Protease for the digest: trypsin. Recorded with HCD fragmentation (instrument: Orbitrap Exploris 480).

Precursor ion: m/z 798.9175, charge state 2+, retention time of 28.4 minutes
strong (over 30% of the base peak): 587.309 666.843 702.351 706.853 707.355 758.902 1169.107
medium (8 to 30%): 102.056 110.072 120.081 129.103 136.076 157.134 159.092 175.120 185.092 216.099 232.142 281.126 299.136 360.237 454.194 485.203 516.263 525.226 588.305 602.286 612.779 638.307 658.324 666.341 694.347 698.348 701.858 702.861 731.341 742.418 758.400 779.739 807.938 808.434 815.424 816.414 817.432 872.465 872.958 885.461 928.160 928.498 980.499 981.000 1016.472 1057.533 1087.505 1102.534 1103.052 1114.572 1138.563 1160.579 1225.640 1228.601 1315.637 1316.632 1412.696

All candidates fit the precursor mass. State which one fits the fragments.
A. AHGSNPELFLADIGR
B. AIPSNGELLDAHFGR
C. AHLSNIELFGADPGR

Candidate B, AIPSNGELLDAHFGR.

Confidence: near certain
Peak annotations:
* 102.056 = imm E
* 110.072 = imm H
* 120.081 = imm F
* 157.134 = a2
* 175.120 = y1
* 232.142 = y2
* 281.126 = int. PSN-H2O
* 299.136 = int. PSN
* 485.203 = int. PSNGE
* 516.263 = y4
* 587.309 = y5
* 658.324 = y12++
* 698.348 = y13-NH3++
* 702.861 = b14-H2O++
* 706.853 = y13++
* 707.355 = y13++ M+1
* 815.424 = y7
* 928.498 = y8
* 1057.533 = y9
* 1114.572 = y10
* 1228.601 = y11
* 1315.637 = y12
* 1316.632 = y12 M+1
* 1412.696 = y13